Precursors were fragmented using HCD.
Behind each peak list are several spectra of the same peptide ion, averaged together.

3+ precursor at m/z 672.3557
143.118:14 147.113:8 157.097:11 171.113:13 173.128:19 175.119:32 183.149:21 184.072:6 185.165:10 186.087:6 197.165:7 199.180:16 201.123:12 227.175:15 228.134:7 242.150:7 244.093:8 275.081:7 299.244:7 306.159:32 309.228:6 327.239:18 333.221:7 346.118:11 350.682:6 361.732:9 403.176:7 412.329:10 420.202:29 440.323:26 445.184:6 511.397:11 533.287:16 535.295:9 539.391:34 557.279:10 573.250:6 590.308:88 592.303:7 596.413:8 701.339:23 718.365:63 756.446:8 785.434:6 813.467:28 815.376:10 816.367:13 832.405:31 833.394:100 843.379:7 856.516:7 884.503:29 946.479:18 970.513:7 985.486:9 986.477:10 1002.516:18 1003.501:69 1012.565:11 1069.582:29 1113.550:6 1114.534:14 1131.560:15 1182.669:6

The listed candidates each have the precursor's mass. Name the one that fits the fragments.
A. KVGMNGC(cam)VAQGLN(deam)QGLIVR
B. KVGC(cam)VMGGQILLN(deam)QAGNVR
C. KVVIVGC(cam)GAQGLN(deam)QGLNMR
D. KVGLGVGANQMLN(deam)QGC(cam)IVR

Answer: C
Count the b and y ions that match: 1 for A, 1 for B, 21 for C and 1 for D.

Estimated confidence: confident, 99%
What each peak is:
y_1	175.119
y_2	306.159
y_3	420.202
y_4	533.287
y_5	590.308
y_6	718.365
y_7	833.394
y_8	946.479
y_9	1003.501
y_10	1131.560
b_3	327.239
b_4	440.323
b_5	539.391
b_6	596.413
b_7	756.446
b_8	813.467
b_9	884.503
b_10	1012.565
b_11	1069.582
b_11++	535.295
b_12	1182.669
y_3-NH3	403.176
y_6-NH3	701.339
y_7-NH3	816.367
y_9-NH3	986.477
y_10-NH3	1114.534
b_3-H2O	309.228
a_3	299.244
a_4	412.329
a_5	511.397
a_9	856.516
internal GL-CO	143.118
internal VG	157.097
internal GL	171.113
internal QG	186.087
internal LN	228.134
internal N(deam)Q	244.093
internal GC(cam)G	275.081
internal GC(cam)GA	346.118